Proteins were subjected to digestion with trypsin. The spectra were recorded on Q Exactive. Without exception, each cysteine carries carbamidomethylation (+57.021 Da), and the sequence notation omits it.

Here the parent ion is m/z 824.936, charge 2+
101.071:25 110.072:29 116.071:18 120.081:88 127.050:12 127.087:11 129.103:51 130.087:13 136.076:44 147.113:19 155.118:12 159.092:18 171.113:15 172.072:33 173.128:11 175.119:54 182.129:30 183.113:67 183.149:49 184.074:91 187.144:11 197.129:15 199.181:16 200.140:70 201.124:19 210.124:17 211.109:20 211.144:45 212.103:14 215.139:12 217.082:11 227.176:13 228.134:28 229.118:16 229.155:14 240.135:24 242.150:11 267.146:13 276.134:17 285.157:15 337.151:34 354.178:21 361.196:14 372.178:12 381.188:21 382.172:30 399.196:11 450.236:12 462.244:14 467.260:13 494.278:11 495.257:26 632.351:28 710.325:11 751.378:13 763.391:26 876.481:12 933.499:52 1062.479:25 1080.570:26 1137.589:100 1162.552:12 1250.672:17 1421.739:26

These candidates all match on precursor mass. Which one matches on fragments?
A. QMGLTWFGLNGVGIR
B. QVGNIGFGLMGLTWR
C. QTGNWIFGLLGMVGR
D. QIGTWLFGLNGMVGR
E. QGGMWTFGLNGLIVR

The answer is B.

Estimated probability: 0.99
Assigned peaks: {"a1": 101.071, "immonium F": 120.081, "immonium W": 159.092, "IG internal": 171.113, "GN internal": 172.072, "y1": 175.119, "LT-CO internal": 187.144, "LT-H2O internal": 197.129, "a2": 200.140, "b2-H2O": 210.124, "b2-NH3": 211.109, "LT internal": 215.139, "b2": 228.134, "b3-H2O": 267.146, "b3": 285.157, "y2": 361.196, "b4-H2O": 381.188, "b4-NH3": 382.172, "b4": 399.196, "y3": 462.244, "b5-H2O": 494.278, "b5-NH3": 495.257, "y5": 632.351, "y6": 763.391, "y7": 876.481, "y8": 933.499, "y9": 1080.570, "y10": 1137.589, "y11": 1250.672, "y13": 1421.739}